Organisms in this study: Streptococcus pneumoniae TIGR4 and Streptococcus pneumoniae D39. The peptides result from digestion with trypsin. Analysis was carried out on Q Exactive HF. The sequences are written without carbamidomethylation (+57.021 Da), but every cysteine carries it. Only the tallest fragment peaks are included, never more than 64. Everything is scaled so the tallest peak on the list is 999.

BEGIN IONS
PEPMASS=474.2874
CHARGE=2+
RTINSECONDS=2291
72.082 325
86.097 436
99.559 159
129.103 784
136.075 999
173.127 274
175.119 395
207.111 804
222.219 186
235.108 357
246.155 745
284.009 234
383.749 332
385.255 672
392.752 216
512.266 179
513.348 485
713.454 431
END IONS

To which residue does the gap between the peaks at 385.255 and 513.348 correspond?
A gap of 128.093 fits lysine (K), residue mass 128.095.

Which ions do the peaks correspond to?
ion	m/z
immonium V	72.082
immonium L/I	86.097
immonium Y	136.075
y1	175.119
a2	207.111
b2	235.108
y7-18^2	383.749
y3	385.255
y7^2	392.752
y4	513.348
y6	713.454

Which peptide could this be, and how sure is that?
YATVKPIR
Probability: 99%

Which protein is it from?
Formate acetyltransferase (pflB, A0A0H2ZQE4, Streptococcus pneumoniae), residues 543 to 550.

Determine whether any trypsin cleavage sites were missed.
No, none.

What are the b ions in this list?
b2.

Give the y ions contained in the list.
y1, y3, y4, y6 and y7.